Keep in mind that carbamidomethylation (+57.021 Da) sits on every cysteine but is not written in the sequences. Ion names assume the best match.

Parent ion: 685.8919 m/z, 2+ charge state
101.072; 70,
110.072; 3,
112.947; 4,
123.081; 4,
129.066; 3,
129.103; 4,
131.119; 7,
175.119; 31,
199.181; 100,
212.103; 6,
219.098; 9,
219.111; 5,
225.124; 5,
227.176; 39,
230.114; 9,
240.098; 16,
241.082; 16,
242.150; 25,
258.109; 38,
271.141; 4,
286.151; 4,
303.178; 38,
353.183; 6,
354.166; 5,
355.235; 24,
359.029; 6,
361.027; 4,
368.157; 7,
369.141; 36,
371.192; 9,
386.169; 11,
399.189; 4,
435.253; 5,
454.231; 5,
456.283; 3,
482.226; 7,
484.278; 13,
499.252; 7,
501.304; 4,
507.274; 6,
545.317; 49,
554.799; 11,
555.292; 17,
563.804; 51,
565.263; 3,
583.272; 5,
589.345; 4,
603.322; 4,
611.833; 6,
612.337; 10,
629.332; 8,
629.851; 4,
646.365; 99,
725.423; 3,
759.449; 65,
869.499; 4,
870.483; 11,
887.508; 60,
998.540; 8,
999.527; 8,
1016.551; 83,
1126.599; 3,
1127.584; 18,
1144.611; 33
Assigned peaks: 101.072 imm Q; 175.119 y1; 199.181 a2; 227.176 b2; 230.114 int. QE-CO; 240.098 int. QE-H2O; 242.150 int. LQ; 258.109 int. QE; 286.151 y2-NH3; 303.178 y2; 353.183 int. LQE-H2O; 355.235 b3; 368.157 int. QEQ-H2O; 371.192 int. LQE; 386.169 int. QEQ; 435.253 y6-H2O(2+); 456.283 a4; 484.278 b4; 499.252 int. LQEQ; 545.317 y3; 563.804 y8-H2O(2+); 612.337 b5; 629.332 y4-NH3; 646.365 y4; 725.423 b6; 759.449 y5; 869.499 y6-H2O; 870.483 y6-NH3; 887.508 y6; 998.540 y7-H2O; 999.527 y7-NH3; 1016.551 y7; 1126.599 y8-H2O; 1127.584 y8-NH3; 1144.611 y8
Leading candidate: LLQEQLTK(gg)QR (high, 99%)
Error: +1.1 ppm
Matched intensity: 83%
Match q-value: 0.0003
Organism: Homo sapiens
Measured neutral mass: 1369.769 Da
Order not fixed by the main ion series: none

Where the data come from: Taxon: Homo sapiens. The sample: strain: U2OS; material: cells; treatment: MG132 (proteasome inhibitor); dose: 10 µM; time: 4 h; medium: DMEM with 10% fetal bovine serum; extract: diGly (K-ε-GG) antibody enrichment; fraction: pool P2. Protein digestion was performed with trypsin. Measured on Q Exactive (HCD).